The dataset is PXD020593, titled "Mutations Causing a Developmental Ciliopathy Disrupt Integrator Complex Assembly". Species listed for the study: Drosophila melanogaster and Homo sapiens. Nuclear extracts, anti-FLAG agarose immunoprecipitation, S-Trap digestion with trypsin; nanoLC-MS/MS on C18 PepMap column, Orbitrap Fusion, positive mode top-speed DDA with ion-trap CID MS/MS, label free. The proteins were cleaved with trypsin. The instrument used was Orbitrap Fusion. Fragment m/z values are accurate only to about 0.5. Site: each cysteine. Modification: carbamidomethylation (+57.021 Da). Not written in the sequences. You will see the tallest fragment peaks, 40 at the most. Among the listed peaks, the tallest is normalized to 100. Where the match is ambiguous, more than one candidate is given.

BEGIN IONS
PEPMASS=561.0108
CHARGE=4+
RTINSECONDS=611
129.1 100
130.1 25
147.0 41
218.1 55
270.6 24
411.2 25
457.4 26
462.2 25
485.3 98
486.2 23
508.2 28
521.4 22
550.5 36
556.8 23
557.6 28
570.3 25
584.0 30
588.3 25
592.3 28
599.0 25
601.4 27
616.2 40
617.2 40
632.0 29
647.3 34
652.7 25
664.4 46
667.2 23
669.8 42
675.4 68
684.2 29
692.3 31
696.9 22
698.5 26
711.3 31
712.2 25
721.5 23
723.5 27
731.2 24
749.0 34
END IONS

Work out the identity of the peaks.
129.1 y1-H2O, 485.3 b4, 675.4 b17+++, 218.1 y2, 147.0 y1, 616.2 b5, 692.3 y12++, 592.3 y10++, 462.2 y4-H2O or y12+++, 588.3 a5 or b15+++, 731.2 y6, 486.2 b4 isotope, 556.8 p-H2O++++

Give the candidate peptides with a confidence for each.
AREQMQNSLNHNSNHFDAK, near certain, 99%